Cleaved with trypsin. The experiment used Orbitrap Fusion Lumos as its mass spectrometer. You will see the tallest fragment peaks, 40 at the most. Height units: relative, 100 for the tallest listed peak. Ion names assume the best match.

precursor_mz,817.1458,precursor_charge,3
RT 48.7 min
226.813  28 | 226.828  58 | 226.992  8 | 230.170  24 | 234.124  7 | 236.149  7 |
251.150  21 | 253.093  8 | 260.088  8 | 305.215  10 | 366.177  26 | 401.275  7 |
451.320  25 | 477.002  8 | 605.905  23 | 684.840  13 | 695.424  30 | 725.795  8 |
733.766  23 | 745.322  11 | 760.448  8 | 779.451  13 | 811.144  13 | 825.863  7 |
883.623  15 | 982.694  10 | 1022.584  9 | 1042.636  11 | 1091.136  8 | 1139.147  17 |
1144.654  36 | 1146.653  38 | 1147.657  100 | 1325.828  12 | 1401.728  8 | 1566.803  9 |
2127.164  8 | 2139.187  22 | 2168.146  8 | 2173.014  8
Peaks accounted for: y1 +K(tmtpro) at 451.320, y2 +K(tmtpro) at 883.623, y3 +V at 982.694, y5++ +EV at 605.905, y6 +D at 1325.828, y9++ +YYK(tmtpro) at 1042.636, y9+++ at 695.424, y10+++ +D at 733.766, y11+++ +H at 779.451, b2 +LH at 251.150, b3 +D at 366.177, b8++ at 684.840, b10 +VV at 1566.803, y10-H2O++ at 1091.136, precursor-H2O+++ at 811.144, intact tag at 305.215
Candidates:
* LHDYYK(tmtpro)DEVVK(tmtpro)K(tmtpro) (prob. 0.99)
Modified residues: a TMTpro tag on K6, a TMTpro tag on K11 and a TMTpro tag on K12; Molecular formula: C95[13C]21H184N20[15N]6O30; Bond coverage: 9 of 11